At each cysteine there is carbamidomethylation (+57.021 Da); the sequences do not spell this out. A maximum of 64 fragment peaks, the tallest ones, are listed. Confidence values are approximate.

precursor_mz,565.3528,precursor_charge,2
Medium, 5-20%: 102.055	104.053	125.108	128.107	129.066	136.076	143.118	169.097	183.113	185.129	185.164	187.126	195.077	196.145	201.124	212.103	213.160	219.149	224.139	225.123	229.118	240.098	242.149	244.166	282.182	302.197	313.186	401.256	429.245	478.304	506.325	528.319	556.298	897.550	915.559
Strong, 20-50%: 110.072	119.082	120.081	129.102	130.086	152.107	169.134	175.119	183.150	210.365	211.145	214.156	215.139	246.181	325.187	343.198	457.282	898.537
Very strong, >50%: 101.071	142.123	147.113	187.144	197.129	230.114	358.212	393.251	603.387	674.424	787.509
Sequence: LTQLAPIFVK
Posterior probability: 99%
PTMs: none
Chemical formula: C55H92N12O13
Monoisotopic mass: 1128.6907 Da
Error: +0.3 ppm
Bond coverage: 7 of 9
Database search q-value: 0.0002
Taxon: Cupriavidus necator
Annotation:
603.39: y5
101.07: imm Q
187.14: a2
197.13: b2-H2O
147.11: y1
674.42: y6
230.11: TQ internal
358.21: PIF internal
393.25: y3
787.51: y7
120.08: imm F
129.10: y1-H2O
183.15: PI-CO internal
211.15: PI internal
130.09: y1-NH3
325.19: b3-H2O
215.14: b2
343.20: b3
214.16: QL-CO internal
898.54: y8-NH3
246.18: y2
457.28: PIFV internal
169.10: AP internal
915.56: y8
282.18: LAP internal
313.19: QLA internal
212.10: TQ-H2O internal
302.20: y5²⁺
242.15: QL internal
185.13: LA internal

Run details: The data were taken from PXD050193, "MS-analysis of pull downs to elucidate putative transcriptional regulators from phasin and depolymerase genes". The analysed material came from Cupriavidus necator H16. Sample conditions: strain: Re2058/pCB113 (derived from H16); material: promoter pull-down eluate from crude protein extract; medium: mineral salts medium with canola oil and urea; treatment: promoter DNA pull-down. For digestion, trypsin was used. Spectrometer: Q Exactive HF. Where isotope peaks gave a fragment's charge, it was converted to its singly charged m/z.